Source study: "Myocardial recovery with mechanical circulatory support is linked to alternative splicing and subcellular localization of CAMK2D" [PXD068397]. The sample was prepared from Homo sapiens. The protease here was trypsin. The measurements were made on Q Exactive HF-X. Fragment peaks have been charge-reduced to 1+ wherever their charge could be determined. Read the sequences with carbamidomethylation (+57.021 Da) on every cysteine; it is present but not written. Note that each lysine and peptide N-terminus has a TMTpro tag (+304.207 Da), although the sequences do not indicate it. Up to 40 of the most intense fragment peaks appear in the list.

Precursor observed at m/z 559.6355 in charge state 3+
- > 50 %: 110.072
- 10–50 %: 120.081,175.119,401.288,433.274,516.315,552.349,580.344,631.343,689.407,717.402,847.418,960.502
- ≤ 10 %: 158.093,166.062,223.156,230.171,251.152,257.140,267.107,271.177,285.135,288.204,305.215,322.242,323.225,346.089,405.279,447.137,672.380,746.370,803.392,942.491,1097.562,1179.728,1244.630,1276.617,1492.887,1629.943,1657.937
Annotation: 175.119 is y1+, 288.204 is y2+, 401.288 is y3+, 516.315 is y4+, 631.343 is y5+, 746.370 is y6+, 847.418 is y7+, 960.502 is y8+, 1097.562 is y9+, 1244.630 is y10+, 433.274 is b1+, 580.344 is b2+, 717.402 is b3+, 1276.617 is b8+, 158.093 is y1-NH3+, 271.177 is y2-NH3+, 942.491 is y8-H2O+, 405.279 is a1+, 552.349 is a2+, 689.407 is a3+, 223.156 is int(HL-CO), 251.152 is int(HL), 257.140 is int(FH-CO), 285.135 is int(FH), 346.089 is int(DDD), 447.137 is int(TDDD), 110.072 is imm(H), 120.081 is imm(F), 305.215 is cleaved tag
Best hit: QFHLTDDDLLR
How sure: near certain
PTMs: only the fixed ones | Chemical formula: C68[13C]7H118N18[15N]2O23 | Theoretical neutral mass: 1675.8854 Da | Cleavages seen: 10 of 10 | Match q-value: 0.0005 | Observed mass: 1675.885 Da